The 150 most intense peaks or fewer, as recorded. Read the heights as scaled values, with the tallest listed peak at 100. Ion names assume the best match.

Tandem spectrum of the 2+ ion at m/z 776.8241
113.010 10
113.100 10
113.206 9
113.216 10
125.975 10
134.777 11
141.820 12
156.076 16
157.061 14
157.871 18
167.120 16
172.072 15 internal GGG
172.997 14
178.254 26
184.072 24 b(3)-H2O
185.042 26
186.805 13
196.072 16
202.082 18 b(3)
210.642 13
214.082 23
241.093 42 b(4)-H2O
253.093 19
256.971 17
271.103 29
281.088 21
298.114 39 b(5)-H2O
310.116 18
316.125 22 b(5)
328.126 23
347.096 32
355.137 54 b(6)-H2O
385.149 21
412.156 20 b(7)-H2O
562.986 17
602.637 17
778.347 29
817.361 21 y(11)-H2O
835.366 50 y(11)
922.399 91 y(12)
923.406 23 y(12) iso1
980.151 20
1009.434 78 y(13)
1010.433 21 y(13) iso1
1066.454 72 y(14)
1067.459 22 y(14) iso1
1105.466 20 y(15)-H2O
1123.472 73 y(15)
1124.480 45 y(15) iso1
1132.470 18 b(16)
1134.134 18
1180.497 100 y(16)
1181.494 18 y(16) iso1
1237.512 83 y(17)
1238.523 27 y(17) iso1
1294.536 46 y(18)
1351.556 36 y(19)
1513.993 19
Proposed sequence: GGSGGGGGGSSGGRGSGGGSSG, 0.90
Chemical formula: C54H89N25O29; Calculated monoisotopic mass: 1551.6258 Da; Precursor mass error: +5.0 ppm; Intensity explained: 66%; Protein match: Keratin, type II cytoskeletal 1 (KRT1, P04264); Position in protein: 589-610; Observed mass: 1551.634 Da; Peptide ends: one end was not made by the enzyme; Order not fixed by the main ion series: G1-S3, G12-S16, G17-G22

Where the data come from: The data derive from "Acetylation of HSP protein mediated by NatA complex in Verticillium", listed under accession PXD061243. Material from Verticillium dahliae was analysed. Sample conditions: strain: Vd592; material: mycelium. The peptides result from digestion with trypsin. Acquisition: HCD on Q Exactive.